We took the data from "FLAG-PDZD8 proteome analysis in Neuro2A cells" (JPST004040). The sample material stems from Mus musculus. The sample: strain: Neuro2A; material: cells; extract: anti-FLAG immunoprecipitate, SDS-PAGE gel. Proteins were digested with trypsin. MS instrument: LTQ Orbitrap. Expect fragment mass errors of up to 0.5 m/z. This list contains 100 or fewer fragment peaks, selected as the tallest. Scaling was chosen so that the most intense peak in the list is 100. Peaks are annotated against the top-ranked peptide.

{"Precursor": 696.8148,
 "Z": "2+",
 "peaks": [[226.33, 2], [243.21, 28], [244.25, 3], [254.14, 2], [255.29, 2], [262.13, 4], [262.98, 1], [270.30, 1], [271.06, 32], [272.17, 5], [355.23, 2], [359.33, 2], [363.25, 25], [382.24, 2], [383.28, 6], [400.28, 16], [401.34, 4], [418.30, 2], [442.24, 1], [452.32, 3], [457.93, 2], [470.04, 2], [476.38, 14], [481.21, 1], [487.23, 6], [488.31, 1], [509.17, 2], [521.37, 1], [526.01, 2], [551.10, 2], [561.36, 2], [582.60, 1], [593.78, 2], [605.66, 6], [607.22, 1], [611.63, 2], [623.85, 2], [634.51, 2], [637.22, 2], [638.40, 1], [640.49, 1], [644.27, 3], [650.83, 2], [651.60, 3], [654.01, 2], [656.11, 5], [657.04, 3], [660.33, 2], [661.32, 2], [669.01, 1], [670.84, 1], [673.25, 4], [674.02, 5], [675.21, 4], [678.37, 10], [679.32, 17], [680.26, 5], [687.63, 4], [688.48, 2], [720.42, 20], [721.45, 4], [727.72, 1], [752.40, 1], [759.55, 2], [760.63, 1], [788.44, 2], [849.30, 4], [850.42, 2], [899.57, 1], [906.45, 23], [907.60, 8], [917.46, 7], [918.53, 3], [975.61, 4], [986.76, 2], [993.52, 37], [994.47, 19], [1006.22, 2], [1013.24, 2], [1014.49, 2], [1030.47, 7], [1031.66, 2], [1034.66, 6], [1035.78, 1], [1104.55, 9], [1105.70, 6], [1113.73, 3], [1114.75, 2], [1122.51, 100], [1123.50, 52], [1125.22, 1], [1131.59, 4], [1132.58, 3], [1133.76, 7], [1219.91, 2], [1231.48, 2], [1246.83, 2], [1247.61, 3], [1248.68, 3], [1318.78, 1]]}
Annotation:
- y2 +SR, 262.13
- y3 +T, 363.25
- y4 +L, 476.38
- y6 +DE, 720.42
- y8 +GE, 906.45
- y9 +S, 993.52
- y10 +E, 1122.51
- b2 +[+57.0215]-NV, 271.06
- b3 +E, 400.28
- b4 +S, 487.23
- b6 +GE, 673.25
- b8 +DE, 917.46
- b9 +L, 1030.47
- b10 +T, 1131.59
- y10-H2O, 1104.55
- b2-NH3, 254.14
- b3-NH3, 383.28
- a2, 243.21
- b3 M+1, 401.34
- b4 M+1, 488.31
- y6 M+1, 721.45
- y8 M+1, 907.60
- b8 M+1, 918.53
- y9 M+1, 994.47
- b9 M+1, 1031.66
- y10-H2O M+1, 1105.70
- y10 M+1, 1123.50
- b10 M+1, 1132.58
Leading candidate: [+57.0215]-NVESGEDELTSR
Chance of being right: 65%